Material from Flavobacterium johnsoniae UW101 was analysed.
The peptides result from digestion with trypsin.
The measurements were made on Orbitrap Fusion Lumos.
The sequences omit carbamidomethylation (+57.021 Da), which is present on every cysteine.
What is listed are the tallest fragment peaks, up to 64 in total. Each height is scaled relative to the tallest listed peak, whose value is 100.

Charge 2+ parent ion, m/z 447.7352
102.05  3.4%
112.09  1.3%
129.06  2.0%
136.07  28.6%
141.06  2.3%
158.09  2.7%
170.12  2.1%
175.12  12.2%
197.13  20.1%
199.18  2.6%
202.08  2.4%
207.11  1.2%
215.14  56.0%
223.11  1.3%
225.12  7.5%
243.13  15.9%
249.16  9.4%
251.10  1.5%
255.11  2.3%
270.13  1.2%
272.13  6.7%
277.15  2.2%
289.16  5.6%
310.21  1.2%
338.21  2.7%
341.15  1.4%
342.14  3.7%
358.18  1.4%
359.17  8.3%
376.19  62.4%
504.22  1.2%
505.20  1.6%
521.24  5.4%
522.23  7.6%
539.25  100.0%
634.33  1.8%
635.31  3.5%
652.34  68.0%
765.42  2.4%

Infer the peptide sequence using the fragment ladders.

For precursor m/z 447.7352 and charge 2+: neutral mass 893.456 Da.

y series read C-terminus first; origin at water plus a proton (19.018):
y1 175.12: +156.10 = R
y2 289.16: +114.04 = N
y3 376.19: +87.03 = S
y4 539.25: +163.06 = Y
y5 652.34: +113.09 = L/I
y6 765.42: +113.08 = L/I
MH+ - last y ion: 129.04 = E

Match = ELLYSNR, mass (calc.) = 893.461 Da. The ladders do not distinguish L from I.

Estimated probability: 99%
Assigned peaks: {"539.25": "y(4)", "652.34": "y(5)", "376.19": "y(3)", "215.14": "a(2)", "136.07": "imm. Y", "243.13": "b(2)", "175.12": "y(1)", "249.16": "internal LY-CO", "359.17": "y(3)-NH3", "522.23": "y(4)-NH3", "225.12": "b(2)-H2O", "272.13": "y(2)-NH3", "289.16": "y(2)", "521.24": "y(4)-H2O", "635.31": "y(5)-NH3", "102.05": "a(1)", "338.21": "b(3)-H2O", "158.09": "y(1)-NH3", "202.08": "internal SN", "765.42": "y(6)", "277.15": "internal LY", "634.33": "y(5)-H2O", "251.10": "internal YS", "358.18": "y(3)-H2O", "112.09": "imm. R-NH3", "223.11": "internal YS-CO", "270.13": "y(4)++"}